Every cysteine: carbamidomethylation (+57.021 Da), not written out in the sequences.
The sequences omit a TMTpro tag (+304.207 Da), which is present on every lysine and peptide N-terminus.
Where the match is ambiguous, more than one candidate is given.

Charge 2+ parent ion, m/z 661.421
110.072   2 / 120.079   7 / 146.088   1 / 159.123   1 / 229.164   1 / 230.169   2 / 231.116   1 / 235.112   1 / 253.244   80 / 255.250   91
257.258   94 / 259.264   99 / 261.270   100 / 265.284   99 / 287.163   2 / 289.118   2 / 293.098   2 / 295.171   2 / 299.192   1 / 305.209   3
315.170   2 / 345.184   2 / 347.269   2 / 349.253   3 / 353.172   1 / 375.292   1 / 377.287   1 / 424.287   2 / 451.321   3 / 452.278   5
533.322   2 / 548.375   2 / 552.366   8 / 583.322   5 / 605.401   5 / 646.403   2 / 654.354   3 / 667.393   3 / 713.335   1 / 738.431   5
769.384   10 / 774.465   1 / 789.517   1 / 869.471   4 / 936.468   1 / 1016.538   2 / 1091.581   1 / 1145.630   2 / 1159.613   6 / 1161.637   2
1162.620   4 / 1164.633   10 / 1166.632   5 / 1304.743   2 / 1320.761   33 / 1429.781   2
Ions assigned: 451.321 is y1 +K, 548.375 is y2 +P, 605.401 is y3 +G, 789.517 is y5 +LA, 533.322 is b2 +VE, 646.403 is b3 +L, 774.465 is b5 +AG
Peptide: VELAGPK (prob. 90%)
Mods: only the fixed ones
Formula: C48[13C]14H106N10[15N]4O16
Monoisotopic mass: 1320.8262 Da

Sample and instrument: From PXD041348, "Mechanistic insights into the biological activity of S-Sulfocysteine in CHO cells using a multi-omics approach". Source organism: Cricetulus griseus. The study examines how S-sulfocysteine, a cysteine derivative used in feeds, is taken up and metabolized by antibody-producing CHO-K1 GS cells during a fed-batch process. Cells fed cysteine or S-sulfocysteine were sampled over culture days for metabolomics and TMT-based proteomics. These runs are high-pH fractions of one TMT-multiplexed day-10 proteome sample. Experimental condition: run type: fraction series; strain: CHO-K1 GS; material: cells; extract: tryptic peptides, high pH reversed-phase fraction; fraction: fraction 3. Enzymatic digestion was performed using trypsin. Tandem mass spectra were obtained on timsTOF Pro.